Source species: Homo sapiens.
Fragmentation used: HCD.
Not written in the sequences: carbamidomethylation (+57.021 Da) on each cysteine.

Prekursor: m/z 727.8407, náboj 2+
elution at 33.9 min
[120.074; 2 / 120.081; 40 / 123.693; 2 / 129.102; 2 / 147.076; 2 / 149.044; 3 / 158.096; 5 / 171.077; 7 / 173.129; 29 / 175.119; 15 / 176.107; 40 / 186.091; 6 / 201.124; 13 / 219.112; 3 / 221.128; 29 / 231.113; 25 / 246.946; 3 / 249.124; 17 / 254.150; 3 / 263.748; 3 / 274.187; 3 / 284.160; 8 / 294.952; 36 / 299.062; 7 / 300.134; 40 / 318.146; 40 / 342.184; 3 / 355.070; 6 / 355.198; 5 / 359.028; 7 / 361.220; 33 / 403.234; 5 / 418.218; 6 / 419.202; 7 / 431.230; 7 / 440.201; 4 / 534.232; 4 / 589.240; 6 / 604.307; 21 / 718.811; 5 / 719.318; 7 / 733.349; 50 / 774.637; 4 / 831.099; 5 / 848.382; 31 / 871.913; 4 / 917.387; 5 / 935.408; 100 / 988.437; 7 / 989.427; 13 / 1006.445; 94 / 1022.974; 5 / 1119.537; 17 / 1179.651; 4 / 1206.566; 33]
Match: FTSLASDEQDSVR, probability 99%
Modified residues: none
Elemental formula: C60H95N17O25
Calculated mass: 1453.6685 Da
Precursor mass error: -1.1 ppm
From protein: Serine/threonine-protein phosphatase 2A 65 kDa regulatory subunit A beta isoform (PPP2R1B, P30154)
Protein positions: 221-233
Protein's organism: Homo sapiens
Measured neutral mass: 1453.667 Da
Peak assignments: y8 935.408, y9 1006.445, y6 733.349, F immonium 120.081, b3-H2O 318.146, y11 1206.566, y3 361.220, y7 848.382, a2 221.128, internal-SL-CO 173.129, b2-H2O 231.113, y5 604.307, b2 249.124, y10 1119.537, y1 175.119, internal-SL 201.124, y9-NH3 989.427, y9-H2O 988.437, b4-H2O 431.230, y2 274.187